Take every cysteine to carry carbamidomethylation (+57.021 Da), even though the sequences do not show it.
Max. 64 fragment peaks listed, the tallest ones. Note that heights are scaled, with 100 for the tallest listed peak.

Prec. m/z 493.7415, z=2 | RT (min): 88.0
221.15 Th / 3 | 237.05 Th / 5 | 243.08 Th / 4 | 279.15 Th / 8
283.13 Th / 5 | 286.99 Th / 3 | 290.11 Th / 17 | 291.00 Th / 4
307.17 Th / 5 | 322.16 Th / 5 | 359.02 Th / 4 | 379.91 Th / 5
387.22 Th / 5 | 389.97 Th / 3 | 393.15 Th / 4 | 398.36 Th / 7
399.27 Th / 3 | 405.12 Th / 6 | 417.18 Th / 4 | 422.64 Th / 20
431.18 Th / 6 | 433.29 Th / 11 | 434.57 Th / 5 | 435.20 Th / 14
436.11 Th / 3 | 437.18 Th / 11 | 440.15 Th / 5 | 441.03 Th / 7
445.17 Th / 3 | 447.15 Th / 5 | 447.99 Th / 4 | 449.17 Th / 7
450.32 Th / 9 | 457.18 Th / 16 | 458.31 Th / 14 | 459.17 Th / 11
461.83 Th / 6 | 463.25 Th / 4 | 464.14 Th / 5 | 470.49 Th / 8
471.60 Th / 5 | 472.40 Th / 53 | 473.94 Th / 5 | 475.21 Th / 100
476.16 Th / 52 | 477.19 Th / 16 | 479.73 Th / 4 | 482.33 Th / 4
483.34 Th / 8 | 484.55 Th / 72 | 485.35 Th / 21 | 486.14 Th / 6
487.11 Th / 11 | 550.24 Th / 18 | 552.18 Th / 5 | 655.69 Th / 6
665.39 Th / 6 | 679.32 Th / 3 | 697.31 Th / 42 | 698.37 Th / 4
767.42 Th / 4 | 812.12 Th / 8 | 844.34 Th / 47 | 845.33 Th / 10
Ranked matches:
1) (carb)-VFFDLM(ox)R | 0.85
2) something unlisted | 0.15
Mods: carbamylation on the N-terminus and oxidation on M6; Matched intensity: 36%; Backbone bonds with an ion: 5 of 6
Marked peaks: y2+ (322.16); y3+ (435.20); y4+ (550.24); y5+ (697.31); y6+ (844.34); y6++ (422.64); b2+ (290.11); b3+ (437.18); b4+ (552.18); b5+ (665.39); y3-H2O+ (417.18); y5-H2O+ (679.32); precursor-H2O++ (484.55); y3+ iso1 (436.11); y5+ iso1 (698.37); y6+ iso1 (845.33)

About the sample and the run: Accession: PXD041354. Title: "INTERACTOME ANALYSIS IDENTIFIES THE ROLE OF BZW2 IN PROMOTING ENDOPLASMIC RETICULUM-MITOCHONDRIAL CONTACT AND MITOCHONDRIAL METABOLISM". Species sampled: Homo sapiens. The sample: strain: HEK293; material: cells; genotype: stable BZW2 expression; extract: anti-FLAG immunoprecipitation. Protease: trypsin. The instrument in this experiment was Orbitrap Fusion; ions were fragmented by CID. Fragment m/z values are accurate only to about 0.5.